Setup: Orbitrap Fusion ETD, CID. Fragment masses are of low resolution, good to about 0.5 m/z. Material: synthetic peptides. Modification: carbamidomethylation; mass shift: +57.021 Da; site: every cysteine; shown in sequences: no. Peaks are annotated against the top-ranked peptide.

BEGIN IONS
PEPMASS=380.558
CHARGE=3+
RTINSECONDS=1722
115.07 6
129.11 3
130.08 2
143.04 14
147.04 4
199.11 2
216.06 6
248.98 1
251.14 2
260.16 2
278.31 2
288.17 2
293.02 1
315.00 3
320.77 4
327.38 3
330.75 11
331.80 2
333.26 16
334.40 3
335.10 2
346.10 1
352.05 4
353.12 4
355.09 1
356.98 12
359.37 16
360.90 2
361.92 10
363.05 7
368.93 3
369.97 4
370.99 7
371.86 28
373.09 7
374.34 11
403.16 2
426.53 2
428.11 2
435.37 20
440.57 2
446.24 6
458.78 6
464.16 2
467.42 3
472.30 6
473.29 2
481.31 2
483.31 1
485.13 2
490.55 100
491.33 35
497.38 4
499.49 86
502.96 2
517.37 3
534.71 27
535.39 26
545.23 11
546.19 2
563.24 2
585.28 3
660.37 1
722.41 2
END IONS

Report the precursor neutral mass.
Applying (m/z − 1.00728) × 3 yields 1138.652 Da.

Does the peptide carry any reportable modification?
Yes. What should be reported: oxidation on M4.

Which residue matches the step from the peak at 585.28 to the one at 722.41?
A gap of 137.13 fits histidine (H), residue mass 137.06.

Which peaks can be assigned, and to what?
ion	m/z
y1+	147.04
y4+	472.30
y5+	585.28
y6+	722.41
y6++	361.92
y7++	435.37
y8++	499.49
y8+++	333.26
y9++	534.71
y9+++	356.98
b2+	143.04
b9++	497.38
y1-H2O+	129.11
a2+	115.07
y4+ M+1	473.29

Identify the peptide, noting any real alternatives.
AAQM(+15.99)HLVLLK
Assignment confidence: 0.99
Runners-up: none found

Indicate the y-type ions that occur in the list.
y1, y4, y5, y6, y7, y8 and y9.